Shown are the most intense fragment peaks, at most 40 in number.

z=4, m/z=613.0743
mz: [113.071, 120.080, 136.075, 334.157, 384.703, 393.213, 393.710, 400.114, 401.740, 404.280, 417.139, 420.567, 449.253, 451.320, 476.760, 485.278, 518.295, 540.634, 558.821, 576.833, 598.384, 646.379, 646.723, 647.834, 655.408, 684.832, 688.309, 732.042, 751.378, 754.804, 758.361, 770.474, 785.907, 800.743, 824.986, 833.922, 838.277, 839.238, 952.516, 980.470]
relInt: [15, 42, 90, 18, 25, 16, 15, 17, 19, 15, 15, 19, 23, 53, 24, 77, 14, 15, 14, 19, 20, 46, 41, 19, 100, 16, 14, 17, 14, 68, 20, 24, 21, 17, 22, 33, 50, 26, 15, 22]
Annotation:
120.080 imm. F
136.075 imm. Y
334.157 FW internal
384.703 b4-NH3 2+
393.213 b4 2+
417.139 WDD internal
451.320 y1
476.760 b6-NH3 2+
485.278 b6 2+
558.821 b7 2+
598.384 y2
655.408 y3
758.361 b10-NH3 2+
952.516 b6-NH3
Candidate sequences:
1. (tmtpro)-HADR(cit)IAFWDDVYGFK(tmtpro) (40%)

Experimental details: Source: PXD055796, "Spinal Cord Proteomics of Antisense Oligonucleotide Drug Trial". Origin (species): Homo sapiens. The sample: run type: fraction series; material: spinal cord tissue; extract: high-pH reversed-phase peptide fraction; fraction: 86. The proteins were cleaved with trypsin. Precursors were fragmented using HCD; instrument: Orbitrap Astral.